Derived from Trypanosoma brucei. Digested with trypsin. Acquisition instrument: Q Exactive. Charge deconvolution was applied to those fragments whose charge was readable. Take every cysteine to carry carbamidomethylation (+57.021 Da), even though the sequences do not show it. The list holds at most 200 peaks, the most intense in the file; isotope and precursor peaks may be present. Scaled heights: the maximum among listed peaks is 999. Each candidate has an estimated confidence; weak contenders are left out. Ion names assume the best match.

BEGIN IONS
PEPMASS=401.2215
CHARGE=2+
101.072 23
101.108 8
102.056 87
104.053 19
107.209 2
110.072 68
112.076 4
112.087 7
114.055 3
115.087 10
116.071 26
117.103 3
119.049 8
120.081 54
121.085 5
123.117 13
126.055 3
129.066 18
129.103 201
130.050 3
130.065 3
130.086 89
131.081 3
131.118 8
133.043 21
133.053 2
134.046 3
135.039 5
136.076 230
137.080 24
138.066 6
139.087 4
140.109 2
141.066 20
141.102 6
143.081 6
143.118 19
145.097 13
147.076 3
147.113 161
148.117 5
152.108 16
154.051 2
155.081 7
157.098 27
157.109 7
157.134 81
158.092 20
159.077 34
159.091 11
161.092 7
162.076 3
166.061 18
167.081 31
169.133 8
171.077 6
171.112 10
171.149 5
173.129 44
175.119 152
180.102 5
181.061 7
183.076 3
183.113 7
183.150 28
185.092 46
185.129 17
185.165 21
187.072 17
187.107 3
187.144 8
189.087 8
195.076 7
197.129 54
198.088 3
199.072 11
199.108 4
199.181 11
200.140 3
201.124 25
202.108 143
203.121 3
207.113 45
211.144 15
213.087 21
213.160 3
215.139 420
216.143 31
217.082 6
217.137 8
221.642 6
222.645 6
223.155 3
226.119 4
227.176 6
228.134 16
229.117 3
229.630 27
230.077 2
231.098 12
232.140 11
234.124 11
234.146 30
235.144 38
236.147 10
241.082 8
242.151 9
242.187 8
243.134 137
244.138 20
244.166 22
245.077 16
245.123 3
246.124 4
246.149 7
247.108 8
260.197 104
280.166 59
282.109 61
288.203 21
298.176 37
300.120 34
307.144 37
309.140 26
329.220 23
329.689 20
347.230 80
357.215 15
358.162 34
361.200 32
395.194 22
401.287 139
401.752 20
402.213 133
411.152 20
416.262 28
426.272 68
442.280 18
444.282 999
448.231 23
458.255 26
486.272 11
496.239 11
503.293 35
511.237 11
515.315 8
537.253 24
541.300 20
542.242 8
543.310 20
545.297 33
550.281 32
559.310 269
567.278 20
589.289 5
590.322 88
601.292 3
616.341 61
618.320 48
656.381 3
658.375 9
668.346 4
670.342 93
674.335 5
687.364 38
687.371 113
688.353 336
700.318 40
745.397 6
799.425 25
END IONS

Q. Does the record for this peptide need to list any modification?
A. The answer is no.

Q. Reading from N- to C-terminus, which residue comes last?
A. Lysine (K).

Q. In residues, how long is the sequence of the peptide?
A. It has 7 residues.

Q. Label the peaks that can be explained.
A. y1 147.113, y2 260.197, y3 347.230, y4 444.282, y4^2+ 222.645, y5 559.310, y6 688.353, b2 243.134, b3 358.162, b5 542.242, y1-H2O 129.103, y1-NH3 130.086, y2-H2O 242.187, y3-H2O 329.220, y4-H2O 426.272, y5-H2O 541.300, y6-H2O 670.342, a2 215.139, internal PS-CO 157.098, internal PS-H2O 167.081, internal SL-CO 173.129, internal SL-H2O 183.113, internal PS 185.092, internal SL 201.124, internal DP 213.087, internal ED-CO 217.082, internal ED 245.077, internal PSL-H2O 280.166, internal DPS-H2O 282.109, internal PSL 298.176, internal DPS 300.120, imm K 101.108, imm E 102.056, y1 isotope 148.117, a2 isotope 216.143, b2 isotope 244.138

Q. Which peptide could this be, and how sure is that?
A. LEDPSLK 0.99